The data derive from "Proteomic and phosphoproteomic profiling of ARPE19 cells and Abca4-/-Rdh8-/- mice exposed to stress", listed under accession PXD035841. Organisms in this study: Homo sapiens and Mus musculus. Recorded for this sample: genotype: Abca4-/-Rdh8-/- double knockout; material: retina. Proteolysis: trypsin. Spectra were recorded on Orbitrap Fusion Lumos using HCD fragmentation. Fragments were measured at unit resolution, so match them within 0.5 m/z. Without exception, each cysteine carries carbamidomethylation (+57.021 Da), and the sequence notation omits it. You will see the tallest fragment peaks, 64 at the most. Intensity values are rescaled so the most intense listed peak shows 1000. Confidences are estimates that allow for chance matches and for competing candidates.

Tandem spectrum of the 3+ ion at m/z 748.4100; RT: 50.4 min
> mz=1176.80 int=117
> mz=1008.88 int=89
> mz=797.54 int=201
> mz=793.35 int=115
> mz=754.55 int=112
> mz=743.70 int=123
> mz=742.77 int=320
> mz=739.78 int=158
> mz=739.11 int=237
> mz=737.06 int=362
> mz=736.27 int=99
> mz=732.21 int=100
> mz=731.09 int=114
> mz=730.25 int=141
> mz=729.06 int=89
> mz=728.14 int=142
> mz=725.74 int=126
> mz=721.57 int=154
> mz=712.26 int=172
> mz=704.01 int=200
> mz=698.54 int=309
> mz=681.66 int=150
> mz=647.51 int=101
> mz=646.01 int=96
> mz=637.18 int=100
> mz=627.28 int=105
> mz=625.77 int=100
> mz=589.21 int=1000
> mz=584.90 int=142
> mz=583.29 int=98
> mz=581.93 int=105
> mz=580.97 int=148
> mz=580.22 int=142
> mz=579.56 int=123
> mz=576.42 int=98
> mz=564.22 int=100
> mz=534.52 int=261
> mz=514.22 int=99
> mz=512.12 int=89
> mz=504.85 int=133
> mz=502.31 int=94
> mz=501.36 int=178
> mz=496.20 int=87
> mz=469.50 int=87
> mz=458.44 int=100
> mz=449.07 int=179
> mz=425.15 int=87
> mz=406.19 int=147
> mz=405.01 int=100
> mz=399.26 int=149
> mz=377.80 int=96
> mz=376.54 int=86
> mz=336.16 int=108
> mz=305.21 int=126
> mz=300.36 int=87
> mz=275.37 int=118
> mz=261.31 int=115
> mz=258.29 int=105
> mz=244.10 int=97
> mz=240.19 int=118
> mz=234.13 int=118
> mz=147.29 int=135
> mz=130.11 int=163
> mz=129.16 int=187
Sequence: KSVK(carb)VIVVGNPANTNCLTASK [toss-up, 45%] or K(carb)SVKVIVVGNPANTNCLTASK [long shot, 30%] or (carb)-KSVKVIVVGNPANTNCLTASK [long shot, 5%]
The site of the modification is ambiguous.
Neutral mass: 2242.208 Da
Annotated peaks (best match):
129.16	y1-H2O
147.29	y1
234.13	y2
305.21	y3
399.26	b7++
406.19	y4
449.07	b8++
501.36	y5-H2O
504.85	y9++
534.52	b10++
589.21	y11++
646.01	y12++
698.54	b6
742.77	p-H2O+++
793.35	y7
797.54	b7